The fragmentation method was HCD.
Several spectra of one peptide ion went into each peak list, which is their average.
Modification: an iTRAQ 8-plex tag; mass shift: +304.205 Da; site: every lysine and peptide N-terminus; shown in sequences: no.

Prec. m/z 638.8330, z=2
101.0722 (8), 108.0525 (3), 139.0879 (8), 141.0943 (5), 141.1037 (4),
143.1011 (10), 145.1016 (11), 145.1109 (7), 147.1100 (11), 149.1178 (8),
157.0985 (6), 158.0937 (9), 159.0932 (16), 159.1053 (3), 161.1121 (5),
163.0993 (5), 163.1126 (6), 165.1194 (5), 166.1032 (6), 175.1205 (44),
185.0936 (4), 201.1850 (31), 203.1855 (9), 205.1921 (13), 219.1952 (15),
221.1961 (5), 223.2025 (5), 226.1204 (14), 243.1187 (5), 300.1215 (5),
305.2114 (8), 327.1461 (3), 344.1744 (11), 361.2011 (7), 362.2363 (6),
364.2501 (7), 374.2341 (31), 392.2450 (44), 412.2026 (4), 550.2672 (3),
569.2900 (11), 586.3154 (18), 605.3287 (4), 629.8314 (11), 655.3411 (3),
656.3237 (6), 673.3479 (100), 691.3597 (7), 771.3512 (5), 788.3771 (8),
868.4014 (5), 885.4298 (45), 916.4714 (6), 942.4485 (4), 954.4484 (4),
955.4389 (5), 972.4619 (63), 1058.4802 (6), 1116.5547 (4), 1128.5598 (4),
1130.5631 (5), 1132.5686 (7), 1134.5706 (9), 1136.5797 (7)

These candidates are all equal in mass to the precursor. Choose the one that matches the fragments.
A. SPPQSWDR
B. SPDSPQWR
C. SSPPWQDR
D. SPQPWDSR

Candidate B. Matched b and y fragment ions: 4 for A, 9 for B, 3 for C and 4 for D.

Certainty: very high
Ions assigned: 175.1205: y1 +R | 361.2011: y2 +W | 586.3154: y4 +PQ | 673.3479: y5 +S | 788.3771: y6 +D | 885.4298: y7 +P | 392.2450: b1 +S | 691.3597: b4 +PDS | 916.4714: b6 +PQ | 158.0937: y1-NH3 | 344.1744: y2-NH3 | 569.2900: y4-NH3 | 655.3411: y5-H2O | 656.3237: y5-NH3 | 771.3512: y6-NH3 | 868.4014: y7-NH3 | 364.2501: a1 | 629.8314: parent-H2O++ | 157.0985: int SP-CO | 185.0936: int SP | 226.1204: int PQ | 300.1215: int PDS | 412.2026: int PQW | 101.0722: imm. Q | 159.0932: imm. W | 305.2114: tag ion